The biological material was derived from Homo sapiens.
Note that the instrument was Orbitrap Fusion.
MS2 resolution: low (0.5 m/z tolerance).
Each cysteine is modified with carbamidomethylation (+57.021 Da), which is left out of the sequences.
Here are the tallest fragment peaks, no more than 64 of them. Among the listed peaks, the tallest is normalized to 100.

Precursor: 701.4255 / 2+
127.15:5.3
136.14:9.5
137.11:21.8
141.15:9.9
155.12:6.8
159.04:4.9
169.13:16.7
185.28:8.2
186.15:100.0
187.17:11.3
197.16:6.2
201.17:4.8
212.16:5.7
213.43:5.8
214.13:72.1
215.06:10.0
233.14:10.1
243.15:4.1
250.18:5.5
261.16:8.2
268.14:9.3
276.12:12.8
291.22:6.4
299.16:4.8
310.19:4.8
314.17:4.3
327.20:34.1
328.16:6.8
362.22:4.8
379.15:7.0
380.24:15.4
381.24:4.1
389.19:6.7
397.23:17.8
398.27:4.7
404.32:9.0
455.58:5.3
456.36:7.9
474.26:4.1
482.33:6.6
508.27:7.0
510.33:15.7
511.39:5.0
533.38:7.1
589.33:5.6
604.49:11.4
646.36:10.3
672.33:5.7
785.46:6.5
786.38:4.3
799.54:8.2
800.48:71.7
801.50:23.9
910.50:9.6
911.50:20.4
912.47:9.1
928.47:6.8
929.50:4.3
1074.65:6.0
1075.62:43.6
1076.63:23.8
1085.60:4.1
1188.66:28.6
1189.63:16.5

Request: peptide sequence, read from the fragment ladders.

The neutral mass calculated from the precursor m/z 701.4255 and charge 2+ is 1400.836 Da.

y ions read from the C-terminal end; the starting point is water plus a proton (19.018):
y? 155.12: +136.10 = a gap of unknown composition
y? 291.22: +136.10 = a gap of unknown composition
y? 404.32: +113.10 = L/I
y? 533.38: +129.06 = E
y? 604.49: +71.11 = A
y? 800.48: +195.99 = maybe P + V; order not shown
y? 928.47: +127.99 = K/Q
y? 1075.62: +147.15 = F
y? 1188.66: +113.04 = L/I
Going from the last y ion to the whole peptide (MH+): 213.18 = maybe G + R, or N + V; order not shown

b ladder, starting at 1.007 for a proton, read from the N-terminus:
b2 214.13: +213.12 = maybe G + R, or N + V; order not shown
b3 327.20: +113.07 = L/I
b4 474.26: +147.06 = F

Reading, N- to C-terminus: <213.12>LF(K/Q)<195.99>AEL<136.10><136.10> (unresolved stretches are given as masses). Leu and Ile weigh the same, so both are written L.

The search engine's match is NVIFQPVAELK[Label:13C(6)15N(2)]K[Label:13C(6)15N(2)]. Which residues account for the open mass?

- NV: calculated 213.111, observed 213.12
- PV: calculated 196.121, observed 195.99
- K[Label:13C(6)15N(2)]: calculated 136.109, observed 136.10
- K[Label:13C(6)15N(2)]: calculated 136.109, observed 136.10
Peptide mass: 1400.836 Da (calculated).

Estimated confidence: 99%
Annotation:
186.15 → a2
214.13 → b2
800.48 → y7
1075.62 → y9
327.20 → b3
1188.66 → y10
801.50 → y7 M+1
1076.63 → y9 M+1
137.11 → y1-H2O
911.50 → y8-NH3
1189.63 → y10 M+1
604.49 → y5
910.50 → y8-H2O
912.47 → y8-NH3 M+1
404.32 → y3
533.38 → y4
928.47 → y8
155.12 → y1
291.22 → y2
197.16 → b2-NH3
299.16 → a3
310.19 → b3-NH3
929.50 → y8 M+1
474.26 → b4